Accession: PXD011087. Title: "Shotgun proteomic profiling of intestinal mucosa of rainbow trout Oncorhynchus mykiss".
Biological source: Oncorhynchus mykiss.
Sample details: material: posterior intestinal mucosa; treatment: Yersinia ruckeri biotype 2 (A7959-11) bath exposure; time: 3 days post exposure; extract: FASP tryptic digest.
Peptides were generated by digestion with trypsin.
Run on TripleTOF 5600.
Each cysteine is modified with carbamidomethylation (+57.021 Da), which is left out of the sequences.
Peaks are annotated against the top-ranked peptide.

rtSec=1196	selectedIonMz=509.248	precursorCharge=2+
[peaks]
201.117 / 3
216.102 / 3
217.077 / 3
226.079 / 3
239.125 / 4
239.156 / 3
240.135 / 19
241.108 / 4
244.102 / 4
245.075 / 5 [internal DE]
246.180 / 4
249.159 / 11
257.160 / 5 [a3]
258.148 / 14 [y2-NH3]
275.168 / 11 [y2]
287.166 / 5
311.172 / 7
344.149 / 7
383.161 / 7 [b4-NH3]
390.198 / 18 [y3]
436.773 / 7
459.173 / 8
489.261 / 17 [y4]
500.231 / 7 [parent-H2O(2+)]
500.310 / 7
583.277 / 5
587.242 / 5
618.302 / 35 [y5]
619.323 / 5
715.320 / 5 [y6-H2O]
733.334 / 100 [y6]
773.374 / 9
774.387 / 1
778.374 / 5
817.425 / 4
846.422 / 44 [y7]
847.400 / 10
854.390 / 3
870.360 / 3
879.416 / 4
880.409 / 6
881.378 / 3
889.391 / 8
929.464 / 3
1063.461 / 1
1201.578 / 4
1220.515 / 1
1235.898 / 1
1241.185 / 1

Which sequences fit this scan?
GNIDEVDQK
How sure: 0.99

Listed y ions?
y2, y3, y4, y5, y6 and y7.